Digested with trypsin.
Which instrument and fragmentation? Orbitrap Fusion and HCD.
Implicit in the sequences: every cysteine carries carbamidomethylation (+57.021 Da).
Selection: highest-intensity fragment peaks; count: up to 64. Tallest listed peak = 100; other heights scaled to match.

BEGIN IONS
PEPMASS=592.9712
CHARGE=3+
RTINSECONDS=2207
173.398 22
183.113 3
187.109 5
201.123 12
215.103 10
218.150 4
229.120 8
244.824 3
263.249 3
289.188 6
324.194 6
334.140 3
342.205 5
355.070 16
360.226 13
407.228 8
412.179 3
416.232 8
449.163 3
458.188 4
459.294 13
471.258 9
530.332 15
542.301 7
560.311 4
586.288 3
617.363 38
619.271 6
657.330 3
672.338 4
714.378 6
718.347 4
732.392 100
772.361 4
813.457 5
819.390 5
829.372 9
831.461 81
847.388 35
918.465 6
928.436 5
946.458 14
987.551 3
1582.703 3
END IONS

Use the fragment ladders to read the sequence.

Converting the precursor at m/z 592.9712 (3+) to neutral mass gives 1775.892 Da.

With water plus a proton (19.018) as the starting point, the y ladder from the C-terminus reads:
y2 218.150: +199.132 = a mass that would fit A + K
y3 289.188: +71.038 = A
y4 360.226: +71.038 = A
y5 459.294: +99.068 = V
y6 530.332: +71.038 = A
y7 617.363: +87.031 = S
y8 732.392: +115.029 = D
y9 831.461: +99.069 = V
y? 987.551: +156.090 = a mass that would fit R, or G + V
Last y ion to MH+: 789.35 = residues left unassigned

Reading from the N-terminal end, the b series starts at a proton (1.007):
b2 229.120: +228.113 = a mass that would fit D + L/I, or E + V, or M + P
b3 342.205: +113.085 = L/I
b5 560.311: +218.106 = a mass that would fit A + F
b? 847.388: +287.077 = residues left unassigned
b? 946.458: +99.070 = V

Given the precursor mass, the b ion at 560.311 and the y ion at 987.551 break bonds that are 230.04 apart: possibly D + D
Given the precursor mass, the b ion at 847.388 and the y ion at 987.551 break bonds that are 57.03 apart: G

These steps get as far as (228.113 Da)L(218.106 Da)(230.04 Da)GVVDSAVAA(199.132 Da), leaving the gaps open. Read L as L or I.

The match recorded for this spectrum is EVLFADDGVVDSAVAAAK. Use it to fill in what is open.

EV weighs 228.111, for the gap of 228.113.
FA weighs 218.106, for the gap of 218.106.
DD weighs 230.054, for the gap of 230.04.
AK weighs 199.132, for the gap of 199.132.
The whole peptide comes to 1775.894 Da, against 1775.892 measured.

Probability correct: 0.99
Annotated peaks:
int VD-CO: 187.109
a2+: 201.123
int VD: 215.103
y2+: 218.150
b2+: 229.120
y3+: 289.188
b3-H2O+: 324.194
int FAD: 334.140
b3+: 342.205
y4+: 360.226
y9-H2O++: 407.228
y9++: 416.232
y5+: 459.294
b4-H2O+: 471.258
y6+: 530.332
b5-H2O+: 542.301
b5+: 560.311
y7+: 617.363
b6-H2O+: 657.330
y8-H2O+: 714.378
y8+: 732.392
b7-H2O+: 772.361
y9-H2O+: 813.457
a8+: 819.390
b8-H2O+: 829.372
y9+: 831.461
b8+: 847.388
a9+: 918.465
b9-H2O+: 928.436
b9+: 946.458
y11+: 987.551